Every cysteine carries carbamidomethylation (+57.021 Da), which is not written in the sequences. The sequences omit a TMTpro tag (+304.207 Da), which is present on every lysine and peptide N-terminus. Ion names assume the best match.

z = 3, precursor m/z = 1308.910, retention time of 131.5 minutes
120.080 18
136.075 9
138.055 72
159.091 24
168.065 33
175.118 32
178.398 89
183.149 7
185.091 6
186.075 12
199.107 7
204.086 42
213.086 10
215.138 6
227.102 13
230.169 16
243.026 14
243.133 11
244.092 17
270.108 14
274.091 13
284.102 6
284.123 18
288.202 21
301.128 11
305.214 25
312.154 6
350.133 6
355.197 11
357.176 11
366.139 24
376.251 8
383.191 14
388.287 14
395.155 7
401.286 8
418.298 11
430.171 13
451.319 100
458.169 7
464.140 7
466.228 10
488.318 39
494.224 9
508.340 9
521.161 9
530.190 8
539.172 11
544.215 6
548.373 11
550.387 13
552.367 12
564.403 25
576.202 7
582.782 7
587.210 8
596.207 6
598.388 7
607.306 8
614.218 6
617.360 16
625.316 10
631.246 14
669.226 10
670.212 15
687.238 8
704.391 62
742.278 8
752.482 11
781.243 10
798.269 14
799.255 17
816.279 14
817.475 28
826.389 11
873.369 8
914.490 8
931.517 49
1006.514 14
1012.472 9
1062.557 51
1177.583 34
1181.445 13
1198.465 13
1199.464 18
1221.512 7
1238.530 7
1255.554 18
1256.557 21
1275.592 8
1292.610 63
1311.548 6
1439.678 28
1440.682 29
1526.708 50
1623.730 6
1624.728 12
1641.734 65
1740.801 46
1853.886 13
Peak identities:
120.080: immonium F
159.091: immonium W
175.118: y1
284.123: internal-PEG
288.202: y2
305.214: intact tag
350.133: internal-DSF
357.176: internal-NEI
383.191: internal-PEGV
401.286: y3
430.171: internal-WNE
488.318: y4
544.215: internal-NWNE
617.360: y5
625.316: internal-PEGVIE
704.391: y6
817.475: y7
914.490: y8-NH3
931.517: y8
1062.557: y9
1177.583: y10
1275.592: y11-NH3
1292.610: y11
1439.678: y12
1440.682: y12 isotope
1526.708: y13
1623.730: y14-H2O
1624.728: y14-H2O isotope
1641.734: y14
1740.801: y15
1853.886: y16
Peptide: DGMEPEGVIES[+79.9663]NWNEIVDSFDDMNLSESLLR
Posterior probability: 90%
Alternative assignments: -
Elemental formula: C158[13C]7H256N39[15N]2O63PS2; Explained intensity: 44%; Bond coverage: 16 of 30; Protein: Eukaryotic initiation factor 4A-I (EIF4A1, P60842); Position in protein: 15-45; Taxon: Homo sapiens; Peptide ends: one end was not made by the enzyme

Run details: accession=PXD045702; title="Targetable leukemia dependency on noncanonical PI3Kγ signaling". Source species: Homo sapiens. The study examines the dependency of acute leukemia cells on noncanonical PI3Kγ signaling, including PAK1 as a substrate, and the effects of the PI3Kγ inhibitor eganelisib. These runs are two injections of one TMTpro-18plex multiplexed phosphopeptide-enriched sample, so the conditions are mixed within each run. Sample details: extract: phosphopeptide enrichment (Fe-NTA). The peptides result from digestion with trypsin. Tandem mass spectra were obtained on Orbitrap Fusion Lumos by means of HCD fragmentation.